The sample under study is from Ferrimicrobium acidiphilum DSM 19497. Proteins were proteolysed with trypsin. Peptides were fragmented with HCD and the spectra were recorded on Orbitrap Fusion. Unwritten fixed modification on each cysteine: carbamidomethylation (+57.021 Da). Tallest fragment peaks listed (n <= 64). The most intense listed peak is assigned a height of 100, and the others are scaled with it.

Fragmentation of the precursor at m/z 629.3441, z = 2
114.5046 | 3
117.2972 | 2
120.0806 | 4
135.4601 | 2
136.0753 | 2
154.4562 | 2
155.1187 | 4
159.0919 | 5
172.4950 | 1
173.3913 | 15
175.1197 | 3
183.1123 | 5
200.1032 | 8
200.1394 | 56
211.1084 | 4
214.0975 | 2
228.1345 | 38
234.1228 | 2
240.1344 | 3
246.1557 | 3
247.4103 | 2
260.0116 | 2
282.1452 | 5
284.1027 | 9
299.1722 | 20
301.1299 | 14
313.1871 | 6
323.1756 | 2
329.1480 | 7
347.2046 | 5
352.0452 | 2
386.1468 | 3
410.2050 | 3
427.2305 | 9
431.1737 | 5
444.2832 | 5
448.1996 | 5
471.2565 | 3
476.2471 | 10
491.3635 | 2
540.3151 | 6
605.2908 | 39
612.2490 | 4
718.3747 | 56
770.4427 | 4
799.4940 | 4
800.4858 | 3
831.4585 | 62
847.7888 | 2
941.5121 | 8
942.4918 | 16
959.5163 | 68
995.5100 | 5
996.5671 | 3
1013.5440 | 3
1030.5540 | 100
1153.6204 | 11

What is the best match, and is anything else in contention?
NLAQLIEETAR
Confidence: near certain, 99%

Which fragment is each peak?
y9 1030.5540
y8 959.5163
y7 831.4585
y6 718.3747
a2 200.1394
y5 605.2908
b2 228.1345
b3 299.1722
y8-NH3 942.4918
y4 476.2471
b4 427.2305
y8-H2O 941.5121
internal AQ 200.1032
b5 540.3151
internal LAQ 313.1871
y3 347.2046
b9-NH3 995.5100
b3-NH3 282.1452
b2-NH3 211.1084
y2 246.1557
y1 175.1197
b4-NH3 410.2050
y8-H2O 2+ 471.2565

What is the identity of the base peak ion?
The peak at m/z 1030.5540 is the ion y9, which here means the last 9 residues (AQLIEETAR), charge 1+.

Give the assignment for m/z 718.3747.
The peak at m/z 718.3747 comes from y6, that is, the last 6 residues (IEETAR), charge 1+.

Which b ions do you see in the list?
b2, b3, b4 and b5.